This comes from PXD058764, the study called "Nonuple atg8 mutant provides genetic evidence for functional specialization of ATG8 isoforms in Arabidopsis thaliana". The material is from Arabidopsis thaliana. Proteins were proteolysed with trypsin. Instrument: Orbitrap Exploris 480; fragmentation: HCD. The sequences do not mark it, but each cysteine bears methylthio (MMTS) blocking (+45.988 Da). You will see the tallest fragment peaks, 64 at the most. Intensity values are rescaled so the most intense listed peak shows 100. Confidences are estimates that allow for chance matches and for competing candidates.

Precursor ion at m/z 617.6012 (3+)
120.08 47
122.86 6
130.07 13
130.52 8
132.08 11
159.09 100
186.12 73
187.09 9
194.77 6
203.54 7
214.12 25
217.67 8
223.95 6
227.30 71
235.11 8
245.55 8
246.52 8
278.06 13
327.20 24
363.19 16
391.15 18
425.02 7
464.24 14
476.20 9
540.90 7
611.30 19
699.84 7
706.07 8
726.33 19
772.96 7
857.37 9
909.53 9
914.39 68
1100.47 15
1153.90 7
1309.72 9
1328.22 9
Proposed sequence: NVLCQFWGMDFTTDK
Assignment confidence: 0.99
Modified residues: only the fixed ones | Chemical formula: C82H119N19O24S3 | Calculated mass: 1849.7837 Da | Share of listed intensity explained: 66% | Cleavages seen: 10 of 14 | Source protein: Small ribosomal subunit protein eS1z (RPS3AA, Q9CAV0) | Neutral mass: 1849.782 Da | Order not fixed by the main ion series: N1-V2, Q5-F6, T13-K15
Matched peaks:
120.08 47 F immonium
122.86 6 unknown
130.07 13 unknown
130.52 8 unknown
132.08 11 unknown
159.09 100 W immonium
186.12 73 a2
187.09 9 unknown
194.77 6 unknown
203.54 7 unknown
214.12 25 b2
217.67 8 unknown
223.95 6 unknown
227.30 71 unknown
235.11 8 unknown
245.55 8 unknown
246.52 8 unknown
278.06 13 internal CQ
327.20 24 b3
363.19 16 y3
391.15 18 internal LCQ
425.02 7 unknown
464.24 14 y4
476.20 9 b4
540.90 7 unknown
611.30 19 y5
699.84 7 unknown
706.07 8 unknown
726.33 19 y6
772.96 7 unknown
857.37 9 y7
909.53 9 unknown
914.39 68 y8
1100.47 15 y9
1153.90 7 unknown
1309.72 9 unknown
1328.22 9 unknown